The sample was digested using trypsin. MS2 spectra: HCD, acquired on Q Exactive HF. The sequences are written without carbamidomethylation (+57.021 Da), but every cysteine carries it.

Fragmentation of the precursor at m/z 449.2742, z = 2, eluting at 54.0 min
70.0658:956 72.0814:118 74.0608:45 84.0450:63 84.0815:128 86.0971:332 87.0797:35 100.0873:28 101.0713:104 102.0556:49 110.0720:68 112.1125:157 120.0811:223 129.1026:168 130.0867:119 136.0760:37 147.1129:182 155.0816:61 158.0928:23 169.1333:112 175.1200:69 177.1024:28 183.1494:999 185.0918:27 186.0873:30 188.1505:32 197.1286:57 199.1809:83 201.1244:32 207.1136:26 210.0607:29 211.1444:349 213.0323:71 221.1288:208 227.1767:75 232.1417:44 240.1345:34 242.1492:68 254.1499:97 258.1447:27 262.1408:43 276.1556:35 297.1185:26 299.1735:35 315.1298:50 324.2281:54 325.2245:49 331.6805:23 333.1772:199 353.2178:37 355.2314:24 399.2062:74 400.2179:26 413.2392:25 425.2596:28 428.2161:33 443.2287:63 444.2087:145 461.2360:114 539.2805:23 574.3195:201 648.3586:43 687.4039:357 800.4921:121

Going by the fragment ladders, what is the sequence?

The neutral mass calculated from the precursor m/z 449.2742 and charge 2+ is 896.534 Da.

In the y series, reading runs from the C-terminus and begins at water plus a proton (19.018):
y1 147.1129: +128.0951 = K
y2 276.1556: +129.0427 = E
y3 333.1772: +57.0216 = G
y4 461.2360: +128.0588 = Q
y5 574.3195: +113.0835 = L/I
y6 687.4039: +113.0844 = L/I
y7 800.4921: +113.0882 = L/I
MH+ exceeds the last y ion by 97.05, corresponding to P

In the b series, reading runs from the N-terminus and begins at a proton (1.007):
b2 211.1444: +210.1371 = a mass that would fit L/I + P
b3 324.2281: +113.0837 = L/I

Matched peptide: PIILQGEK. Calculated mass: 896.533 Da. Telling L from I takes more than these masses.

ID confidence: 99%
Peak labels:
* 147.1129 = y1
* 276.1556 = y2
* 333.1772 = y3
* 461.2360 = y4
* 574.3195 = y5
* 687.4039 = y6
* 800.4921 = y7
* 211.1444 = b2
* 324.2281 = b3
* 129.1026 = y1-H2O
* 130.0867 = y1-NH3
* 258.1447 = y2-H2O
* 443.2287 = y4-H2O
* 444.2087 = y4-NH3
* 183.1494 = a2
* 158.0928 = int. QG-CO
* 186.0873 = int. QG
* 199.1809 = int. II-CO
* 227.1767 = int. II
* 242.1492 = int. LQ
* 297.1185 = int. QGE-H2O
* 299.1735 = int. LQG
* 315.1298 = int. QGE
* 355.2314 = int. ILQ
* 428.2161 = int. LQGE
* 70.0658 = imm P
* 84.0450 = imm E-H2O
* 84.0815 = imm K-NH3
* 86.0971 = imm L/I
* 101.0713 = imm Q
* 102.0556 = imm E